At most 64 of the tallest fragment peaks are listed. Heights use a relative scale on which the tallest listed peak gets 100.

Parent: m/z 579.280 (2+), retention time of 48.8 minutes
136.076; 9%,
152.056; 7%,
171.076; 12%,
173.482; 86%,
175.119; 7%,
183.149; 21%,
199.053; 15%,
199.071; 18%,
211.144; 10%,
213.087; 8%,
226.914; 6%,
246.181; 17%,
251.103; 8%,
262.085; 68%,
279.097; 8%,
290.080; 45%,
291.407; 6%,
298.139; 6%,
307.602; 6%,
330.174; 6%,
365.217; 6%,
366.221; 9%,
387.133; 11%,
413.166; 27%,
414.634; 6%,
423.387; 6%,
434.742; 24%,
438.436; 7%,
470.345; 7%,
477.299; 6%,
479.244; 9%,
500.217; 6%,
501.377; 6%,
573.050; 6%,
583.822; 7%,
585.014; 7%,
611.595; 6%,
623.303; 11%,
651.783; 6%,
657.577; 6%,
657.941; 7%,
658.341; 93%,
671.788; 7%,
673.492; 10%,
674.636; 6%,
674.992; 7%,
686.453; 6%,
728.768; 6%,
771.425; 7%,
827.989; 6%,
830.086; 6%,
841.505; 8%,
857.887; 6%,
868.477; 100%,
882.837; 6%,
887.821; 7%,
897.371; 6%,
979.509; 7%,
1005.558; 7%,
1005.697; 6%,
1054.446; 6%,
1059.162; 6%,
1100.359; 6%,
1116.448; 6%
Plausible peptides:
1. C[+57.0215]EPLPEADVK [90%]
Mods: carbamidomethylation on C1
Chemical formula: C49H80N12O18S
Share of listed intensity explained: 51%
Species: Chlamydomonas reinhardtii
Measured neutral mass: 1156.545 Da
Peak assignments: 246.181 -> y2; 658.341 -> y6; 771.425 -> y7; 868.477 -> y8; 434.742 -> y8++; 290.080 -> b2; 387.133 -> b3; 500.217 -> b4; 979.509 -> y9-H2O; 262.085 -> a2; 183.149 -> internal PL-CO; 211.144 -> internal PL; 298.139 -> internal PEA; 413.166 -> internal PEAD; 623.303 -> internal PLPEAD

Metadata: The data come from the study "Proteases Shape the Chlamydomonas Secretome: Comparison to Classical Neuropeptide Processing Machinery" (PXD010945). Source species: Chlamydomonas reinhardtii. Sample details: material: soluble secretome of mating gametes; extract: SDS-PAGE gel slice, tryptic digest. Proteolytic enzyme: trypsin. Recorded with HCD fragmentation (instrument: Orbitrap Fusion).